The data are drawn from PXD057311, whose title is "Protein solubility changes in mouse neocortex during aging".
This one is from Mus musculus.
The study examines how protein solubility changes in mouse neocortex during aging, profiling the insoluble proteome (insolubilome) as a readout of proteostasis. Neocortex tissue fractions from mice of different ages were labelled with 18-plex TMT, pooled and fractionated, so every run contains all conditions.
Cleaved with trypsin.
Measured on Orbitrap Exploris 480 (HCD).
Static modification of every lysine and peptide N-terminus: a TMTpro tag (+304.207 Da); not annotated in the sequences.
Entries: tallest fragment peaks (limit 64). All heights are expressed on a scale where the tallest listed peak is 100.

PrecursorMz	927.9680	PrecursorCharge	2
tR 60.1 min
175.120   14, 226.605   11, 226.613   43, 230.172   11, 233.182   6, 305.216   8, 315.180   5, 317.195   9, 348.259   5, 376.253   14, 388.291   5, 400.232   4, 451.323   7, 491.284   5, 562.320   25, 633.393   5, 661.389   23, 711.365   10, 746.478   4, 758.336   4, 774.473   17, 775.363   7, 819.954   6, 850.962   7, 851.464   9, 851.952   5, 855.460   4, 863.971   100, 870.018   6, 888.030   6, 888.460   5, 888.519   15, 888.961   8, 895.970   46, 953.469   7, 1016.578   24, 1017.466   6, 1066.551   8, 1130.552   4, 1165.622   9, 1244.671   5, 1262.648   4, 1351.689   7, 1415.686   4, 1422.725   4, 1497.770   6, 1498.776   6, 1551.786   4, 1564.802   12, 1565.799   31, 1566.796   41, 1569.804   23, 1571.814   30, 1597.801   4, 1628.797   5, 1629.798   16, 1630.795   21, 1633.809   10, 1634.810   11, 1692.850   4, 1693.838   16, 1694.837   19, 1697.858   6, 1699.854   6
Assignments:
175.120: y(1)
305.216: cleaved tag
317.195: y(3)
348.259: a(1)
376.253: b(1)
400.232: y(4)-CH4SO
562.320: b(3)
633.393: a(4)
661.389: b(4)
746.478: a(5)
774.473: b(5)
775.363: y(7)-CH4SO
888.519: b(6)
895.970: precursor-CH4SO 2+
1016.578: b(7)
1017.466: y(9)-CH4SO
1130.552: y(10)-CH4SO
1244.671: b(9)
1415.686: y(13)-CH4SO
Shortlist: {"AGEVINQPMM[Oxidation]M[Oxidation]AAR": "70%", "AGEVINQPM[Oxidation]MM[Oxidation]AAR": "15%", "AGEVINQPM[Oxidation]M[Oxidation]MAAR": "10%"}
Same sequence; the site is what is uncertain.
Protein match: Vinculin (Vcl, Q64727); Residues: 890-903